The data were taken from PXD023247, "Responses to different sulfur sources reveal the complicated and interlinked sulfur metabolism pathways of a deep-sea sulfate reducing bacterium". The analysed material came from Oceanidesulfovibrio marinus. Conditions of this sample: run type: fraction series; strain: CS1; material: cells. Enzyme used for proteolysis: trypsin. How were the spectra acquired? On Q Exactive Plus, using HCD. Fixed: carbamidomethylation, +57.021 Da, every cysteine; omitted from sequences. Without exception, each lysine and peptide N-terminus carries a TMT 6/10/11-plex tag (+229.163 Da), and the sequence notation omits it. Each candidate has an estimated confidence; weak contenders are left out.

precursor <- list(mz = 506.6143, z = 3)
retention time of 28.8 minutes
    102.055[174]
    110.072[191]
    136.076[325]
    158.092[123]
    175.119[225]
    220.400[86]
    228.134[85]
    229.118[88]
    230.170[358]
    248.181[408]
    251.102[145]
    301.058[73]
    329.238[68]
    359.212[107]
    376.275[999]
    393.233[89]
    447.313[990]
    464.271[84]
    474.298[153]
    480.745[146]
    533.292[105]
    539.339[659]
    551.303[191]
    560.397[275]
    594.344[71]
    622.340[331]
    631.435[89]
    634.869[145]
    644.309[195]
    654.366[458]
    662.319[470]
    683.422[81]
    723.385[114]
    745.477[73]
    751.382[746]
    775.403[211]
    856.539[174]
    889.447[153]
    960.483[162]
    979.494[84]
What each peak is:
102.06  immonium E
136.08  immonium Y
229.12  int. ID
230.17  tag ion
376.28  y1
393.23  b1
464.27  b2
533.29  b3-H2O
539.34  y2
551.30  b3
594.34  a4
622.34  b4
654.37  y3
723.39  a5
751.38  b5
979.49  b7
Candidates:
* YASAEIDYK (prob. 0.99)
Calculated monoisotopic mass: 1516.8179 Da
Mass error: +2.1 ppm
Cleavages seen: 8 of 8
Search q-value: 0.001
Protein match: Outer membrane homotrimeric porin (DQK91_00960, A0A6P1ZL49)
Position in protein: 319-327
Termini: one end was not made by the enzyme
Residues the ladder does not order: none